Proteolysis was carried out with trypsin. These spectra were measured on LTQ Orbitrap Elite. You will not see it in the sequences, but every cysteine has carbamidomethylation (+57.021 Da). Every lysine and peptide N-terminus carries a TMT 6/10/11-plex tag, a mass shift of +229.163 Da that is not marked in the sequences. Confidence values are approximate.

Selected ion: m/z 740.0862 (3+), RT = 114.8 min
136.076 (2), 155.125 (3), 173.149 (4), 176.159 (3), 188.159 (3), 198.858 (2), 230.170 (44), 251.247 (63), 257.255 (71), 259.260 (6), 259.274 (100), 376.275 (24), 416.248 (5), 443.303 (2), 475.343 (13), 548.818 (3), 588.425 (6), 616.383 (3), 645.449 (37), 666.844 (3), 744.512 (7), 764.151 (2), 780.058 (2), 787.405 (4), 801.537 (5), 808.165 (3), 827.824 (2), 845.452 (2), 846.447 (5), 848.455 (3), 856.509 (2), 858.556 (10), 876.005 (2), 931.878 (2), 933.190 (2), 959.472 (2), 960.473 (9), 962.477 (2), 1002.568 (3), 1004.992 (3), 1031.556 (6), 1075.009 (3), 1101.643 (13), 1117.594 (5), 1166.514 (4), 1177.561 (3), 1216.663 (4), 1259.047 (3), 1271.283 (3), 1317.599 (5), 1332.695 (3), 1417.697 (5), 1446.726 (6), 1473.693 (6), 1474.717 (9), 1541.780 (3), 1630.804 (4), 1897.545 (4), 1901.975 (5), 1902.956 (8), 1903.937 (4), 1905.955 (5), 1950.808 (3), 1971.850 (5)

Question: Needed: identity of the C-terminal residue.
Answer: K, lysine.

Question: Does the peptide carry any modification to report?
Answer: Nope.

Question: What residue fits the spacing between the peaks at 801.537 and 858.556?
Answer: The difference is 57.019, which corresponds to glycine (G), residue mass 57.021.

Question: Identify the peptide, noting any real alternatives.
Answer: WKNDDGGEGGVGLVK (99%)

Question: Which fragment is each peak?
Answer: y1 at 376.275, y2 at 475.343, y3 at 588.425, y4 at 645.449, y5 at 744.512, y6 at 801.537, y7 at 858.556, y10 at 1101.643, y11 at 1216.663, b1 at 416.248, b4 at 1002.568, b5 at 1117.594, b9 at 1417.697, b10 at 1474.717, b11++ at 787.405, b12 at 1630.804, a10 at 1446.726, whole tag at 230.170